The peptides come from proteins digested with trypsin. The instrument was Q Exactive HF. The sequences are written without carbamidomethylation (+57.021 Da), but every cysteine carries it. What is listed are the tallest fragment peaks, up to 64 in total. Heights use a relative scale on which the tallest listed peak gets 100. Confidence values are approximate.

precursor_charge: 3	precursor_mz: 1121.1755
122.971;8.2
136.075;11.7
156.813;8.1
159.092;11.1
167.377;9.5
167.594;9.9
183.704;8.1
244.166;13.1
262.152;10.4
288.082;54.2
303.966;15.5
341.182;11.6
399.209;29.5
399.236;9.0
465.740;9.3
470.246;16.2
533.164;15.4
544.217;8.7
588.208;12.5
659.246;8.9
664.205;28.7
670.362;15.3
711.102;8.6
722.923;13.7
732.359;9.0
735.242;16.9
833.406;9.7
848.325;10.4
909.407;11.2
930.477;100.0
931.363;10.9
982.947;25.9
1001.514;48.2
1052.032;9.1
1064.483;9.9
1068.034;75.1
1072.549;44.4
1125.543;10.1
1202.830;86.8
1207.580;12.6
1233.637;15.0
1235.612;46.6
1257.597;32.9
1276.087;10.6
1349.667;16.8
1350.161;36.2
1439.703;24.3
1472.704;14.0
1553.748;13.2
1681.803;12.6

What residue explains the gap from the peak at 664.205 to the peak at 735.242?
The distance between the peaks is 71.037, which fits the residue mass of alanine (A), 71.037.

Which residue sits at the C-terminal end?
It is arginine (R).

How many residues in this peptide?
Residues: 32.

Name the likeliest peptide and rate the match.
N[Deamidated]GDMGGMALTYDPTAALQNGFYAAPYSIAHSR [98%]

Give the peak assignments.
immonium Y 136.075, y2 262.152, b3 288.082, internal-PTAA 341.182, y3 399.209, y8(2+) 465.740, y4 470.246, b6 533.164, b7 664.205, y6 670.362, b8 735.242, b9 848.325, y8 930.477, b10-H2O 931.363, y9 1001.514, y20(2+) 1068.034, y10 1072.549, y21(2+) 1125.543, y11 1235.612, y23(2+) 1257.597, y25(2+) 1349.667, y25(2+) isotope 1350.161, y13 1439.703, y14 1553.748, y15 1681.803

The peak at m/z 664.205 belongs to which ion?
The m/z 664.205 peak is b7, meaning the first 7 residues (NGDMGGM), charge 1+.

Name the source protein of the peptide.
RNA-binding motif, single-stranded-interacting protein 2 (Rbms2, Q8VC70), residues 243 to 274.

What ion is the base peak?
It is y8 at m/z 930.477: the last 8 residues (PYSIAHSR), charge 1+.